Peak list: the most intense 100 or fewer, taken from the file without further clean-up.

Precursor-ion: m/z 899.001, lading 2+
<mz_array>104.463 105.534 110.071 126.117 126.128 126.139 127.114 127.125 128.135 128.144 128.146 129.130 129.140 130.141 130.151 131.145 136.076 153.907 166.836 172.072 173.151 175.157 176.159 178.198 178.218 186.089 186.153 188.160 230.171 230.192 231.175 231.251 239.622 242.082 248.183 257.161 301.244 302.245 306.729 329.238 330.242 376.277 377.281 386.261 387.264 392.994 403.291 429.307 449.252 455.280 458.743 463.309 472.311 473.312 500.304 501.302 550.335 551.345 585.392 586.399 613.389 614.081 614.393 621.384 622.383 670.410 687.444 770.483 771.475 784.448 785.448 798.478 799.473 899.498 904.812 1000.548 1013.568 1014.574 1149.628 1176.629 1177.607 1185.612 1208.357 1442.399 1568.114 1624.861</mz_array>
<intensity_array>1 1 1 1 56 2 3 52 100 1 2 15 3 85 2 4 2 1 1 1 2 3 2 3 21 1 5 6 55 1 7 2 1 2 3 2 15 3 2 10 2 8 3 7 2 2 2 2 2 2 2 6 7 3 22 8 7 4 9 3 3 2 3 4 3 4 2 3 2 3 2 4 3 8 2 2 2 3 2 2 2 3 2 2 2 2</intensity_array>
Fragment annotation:
376.277	y_1
463.309	y_2
550.335	y_3
621.384	y_4
784.448	y_5
329.238	b_1
386.261	b_2
500.304	b_3
613.389	b_4
670.410	b_5
798.478	b_6
1013.568	b_8
1176.629	b_9
301.244	a_1
472.311	a_3
585.392	a_4
136.076	imm. Y
230.171	intact tag
126.117	reporter ion
126.128	reporter ion
127.125	reporter ion
128.135	reporter ion
129.130	reporter ion
129.140	reporter ion
130.141	reporter ion
131.145	reporter ion
231.175	intact tag iso1
302.245	a_1 iso1
330.242	b_1 iso1
377.281	y_1 iso1
387.264	b_2 iso1
473.312	a_3 iso1
501.302	b_3 iso1
586.399	a_4 iso1
622.383	y_4 iso1
785.448	y_5 iso1
1014.574	b_8 iso1
Shortlist:
1. [TMT6plex]-VGNIGQTNYASSK[TMT6plex] (99%)
Monoisotopic mass: 1795.9834 Da
Share of listed intensity explained: 81%
Species: Mus musculus
Precursor neutral mass: 1795.987 Da

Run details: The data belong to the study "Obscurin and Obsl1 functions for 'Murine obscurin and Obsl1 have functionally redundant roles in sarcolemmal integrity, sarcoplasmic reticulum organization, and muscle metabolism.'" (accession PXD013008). The sample material stems from Mus musculus. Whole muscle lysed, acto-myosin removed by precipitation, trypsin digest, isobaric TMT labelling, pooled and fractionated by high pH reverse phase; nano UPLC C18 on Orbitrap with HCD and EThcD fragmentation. Experimental condition: run type: fraction series; material: soleus muscle. Digestion protease: trypsin. MS instrument: LTQ Orbitrap Elite | fragmentation: HCD.